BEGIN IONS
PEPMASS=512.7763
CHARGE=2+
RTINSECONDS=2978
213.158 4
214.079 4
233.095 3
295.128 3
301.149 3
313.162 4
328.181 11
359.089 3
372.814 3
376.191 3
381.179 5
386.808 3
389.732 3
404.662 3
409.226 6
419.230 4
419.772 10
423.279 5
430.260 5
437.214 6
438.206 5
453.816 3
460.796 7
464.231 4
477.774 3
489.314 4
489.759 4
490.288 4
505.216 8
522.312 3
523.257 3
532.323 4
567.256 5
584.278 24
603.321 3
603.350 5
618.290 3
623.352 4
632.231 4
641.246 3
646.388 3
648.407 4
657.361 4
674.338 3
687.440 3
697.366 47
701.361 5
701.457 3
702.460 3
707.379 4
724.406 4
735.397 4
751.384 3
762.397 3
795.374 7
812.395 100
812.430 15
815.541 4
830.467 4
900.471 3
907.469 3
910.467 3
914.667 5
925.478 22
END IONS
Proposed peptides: {"VLDLFFDR": 0.99}
Mods: none
Elemental formula: C49H73N11O13
Theoretical neutral mass: 1023.5389 Da
Bond coverage: 6 of 7
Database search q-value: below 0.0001
Neutral mass: 1023.538 Da
Peptide ends: one end was not made by the enzyme
Ions assigned:
ion	m/z
b2	213.158
b3	328.181
y3	437.214
y4-NH3	567.256
y4	584.278
y5	697.366
b6	735.397
y6-NH3	795.374
y6	812.395
y7-H2O	907.469
y7	925.478

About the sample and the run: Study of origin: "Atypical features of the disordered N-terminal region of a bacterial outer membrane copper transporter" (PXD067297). Material from Caulobacter vibrioides NA1000 was analysed. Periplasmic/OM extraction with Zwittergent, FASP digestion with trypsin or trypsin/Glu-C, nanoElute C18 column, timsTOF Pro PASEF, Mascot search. The sample: strain: NA1000; medium: PYE. Enzyme: trypsin. Source instrument: timsTOF Pro.